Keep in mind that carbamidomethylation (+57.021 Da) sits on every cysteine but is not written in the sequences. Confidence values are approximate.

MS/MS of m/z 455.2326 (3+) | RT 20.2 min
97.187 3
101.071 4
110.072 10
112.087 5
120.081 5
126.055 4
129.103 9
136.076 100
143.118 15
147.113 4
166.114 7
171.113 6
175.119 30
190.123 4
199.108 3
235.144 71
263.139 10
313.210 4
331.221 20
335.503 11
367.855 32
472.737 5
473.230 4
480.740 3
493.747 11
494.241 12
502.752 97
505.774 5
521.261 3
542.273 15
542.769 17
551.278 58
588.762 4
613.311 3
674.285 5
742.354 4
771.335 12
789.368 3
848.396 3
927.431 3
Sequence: YVPPTCSLDRR (prob. 90%)
Mods: only the fixed ones
Formula: C58H94N18O18S
Precursor mass error: +3.3 ppm
Source protein: Vitellogenin A (VgA, A0A1L5LBJ0)
Location: 1001-1011
Explained peaks: [(175.119, "y1"), (331.221, "y2"), (166.114, "y2^2+"), (502.752, "y8^2+"), (335.503, "y8^3+"), (551.278, "y9^2+"), (367.855, "y9^3+"), (263.139, "b2"), (313.210, "y2-H2O"), (789.368, "y6-NH3"), (493.747, "y8-H2O^2+"), (494.241, "y8-NH3^2+"), (542.273, "y9-H2O^2+"), (542.769, "y9-NH3^2+"), (235.144, "a2"), (171.113, "internal-PT-CO"), (199.108, "internal-PT"), (674.285, "internal-PTCSLD"), (112.087, "imm(R-NH3)"), (136.076, "imm(Y)")]

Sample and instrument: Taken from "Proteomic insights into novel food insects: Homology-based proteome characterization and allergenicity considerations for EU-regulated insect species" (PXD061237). Six edible insect species were profiled by nanoflow LC-MS/MS to build homology-based protein databases and detect allergens. The design compares species rather than treatments. Sample conditions: material: dried whole insect powder. Peptides were generated by digestion with trypsin. MS instrument: Q Exactive HF.